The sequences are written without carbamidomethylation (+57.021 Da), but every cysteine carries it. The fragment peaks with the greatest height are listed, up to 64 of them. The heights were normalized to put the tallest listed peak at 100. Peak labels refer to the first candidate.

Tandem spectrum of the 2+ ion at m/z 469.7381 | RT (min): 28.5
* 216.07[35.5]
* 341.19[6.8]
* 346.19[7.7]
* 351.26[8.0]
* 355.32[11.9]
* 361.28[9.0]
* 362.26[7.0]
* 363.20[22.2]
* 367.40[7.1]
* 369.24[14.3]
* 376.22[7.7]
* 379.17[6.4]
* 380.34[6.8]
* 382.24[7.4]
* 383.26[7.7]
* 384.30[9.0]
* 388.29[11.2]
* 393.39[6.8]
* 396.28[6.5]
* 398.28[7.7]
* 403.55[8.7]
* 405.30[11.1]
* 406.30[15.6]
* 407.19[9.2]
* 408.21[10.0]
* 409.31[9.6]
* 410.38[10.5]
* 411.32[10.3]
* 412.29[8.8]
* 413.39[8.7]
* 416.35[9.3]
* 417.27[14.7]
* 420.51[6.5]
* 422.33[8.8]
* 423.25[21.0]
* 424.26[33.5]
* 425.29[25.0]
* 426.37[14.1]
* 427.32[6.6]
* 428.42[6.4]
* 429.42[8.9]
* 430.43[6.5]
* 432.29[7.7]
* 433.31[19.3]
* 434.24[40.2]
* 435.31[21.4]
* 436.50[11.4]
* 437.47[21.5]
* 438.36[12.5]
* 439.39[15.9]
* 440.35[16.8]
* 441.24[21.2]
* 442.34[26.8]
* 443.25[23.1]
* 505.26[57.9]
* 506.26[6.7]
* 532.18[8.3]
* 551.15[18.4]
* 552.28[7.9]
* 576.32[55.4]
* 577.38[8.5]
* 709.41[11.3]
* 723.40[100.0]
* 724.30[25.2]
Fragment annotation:
| m/z | ion |
|---|---|
| 216.07 | b2 |
| 346.19 | b3-NH3 |
| 361.28 | y3 |
| 363.20 | b3 |
| 434.24 | b4 |
| 505.26 | y5 |
| 506.26 | y5 isotope |
| 576.32 | y6 |
| 577.38 | y6 isotope |
| 723.40 | y7 |
| 724.30 | y7 isotope |
Peptide matches:
1. SQFAGSVSR | 99%
PTMs: none | Elemental formula: C39H63N13O14 | Precursor mass error: -0.1 ppm | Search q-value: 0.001 | Protein match: Vesicle-associated membrane protein (TCDM_14444, V5BFM1) | Observed mass: 937.462 Da | Residues the ladder does not order: S1-Q2, G5-S6, V7-R9

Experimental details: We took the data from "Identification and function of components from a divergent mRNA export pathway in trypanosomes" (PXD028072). Sample from Trypanosoma cruzi Dm28c. The protein sample was treated with trypsin for digestion. The spectra were recorded on LTQ Orbitrap XL ETD. Fragment masses are of low resolution, good to about 0.5 m/z.